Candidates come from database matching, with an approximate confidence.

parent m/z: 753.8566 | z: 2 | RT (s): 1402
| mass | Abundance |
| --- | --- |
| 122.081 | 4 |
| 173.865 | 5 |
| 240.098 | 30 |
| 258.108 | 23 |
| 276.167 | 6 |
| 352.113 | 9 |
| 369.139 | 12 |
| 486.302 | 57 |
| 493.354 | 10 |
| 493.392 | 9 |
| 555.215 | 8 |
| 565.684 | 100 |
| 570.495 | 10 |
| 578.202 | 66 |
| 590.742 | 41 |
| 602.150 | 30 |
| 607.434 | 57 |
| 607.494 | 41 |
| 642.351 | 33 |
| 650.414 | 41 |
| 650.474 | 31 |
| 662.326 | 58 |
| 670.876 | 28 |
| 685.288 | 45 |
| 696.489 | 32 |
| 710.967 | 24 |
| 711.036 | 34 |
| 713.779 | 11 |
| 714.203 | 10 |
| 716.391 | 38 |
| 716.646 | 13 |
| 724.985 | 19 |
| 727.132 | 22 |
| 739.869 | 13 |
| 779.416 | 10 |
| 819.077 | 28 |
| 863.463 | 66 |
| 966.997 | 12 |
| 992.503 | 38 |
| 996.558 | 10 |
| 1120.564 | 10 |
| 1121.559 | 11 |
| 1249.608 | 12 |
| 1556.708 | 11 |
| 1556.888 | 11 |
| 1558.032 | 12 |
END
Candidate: EQEQEFTEPLTR (prob. 0.99)
Modified residues: none | Elemental formula: C64H99N17O25 | Monoisotopic mass: 1505.6998 Da | Precursor mass error: -0.8 ppm | Cleavages seen: 7 of 11 | Protein: Alpha giardin (SS50377_15889, V6LKN1) | Protein's organism: Spironucleus salmonicida
Ion assignments: 276.167 (y2+ +TR), 486.302 (y4+ +PL), 716.391 (y6+ +TE), 863.463 (y7+ +F), 992.503 (y8+ +E), 1120.564 (y9+ +Q), 1249.608 (y10+ +E), 258.108 (b2+ +EQ), 240.098 (b2-H2O+), 369.139 (b3-H2O+), 1121.559 (y9+ M+1)

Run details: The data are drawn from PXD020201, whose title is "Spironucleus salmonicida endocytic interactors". The material is from Spironucleus salmonicida. Conditions of this sample: extract: native anti-HA co-immunoprecipitation eluate. The protein sample was treated with trypsin for digestion. Instrument for these spectra: Orbitrap Fusion Lumos.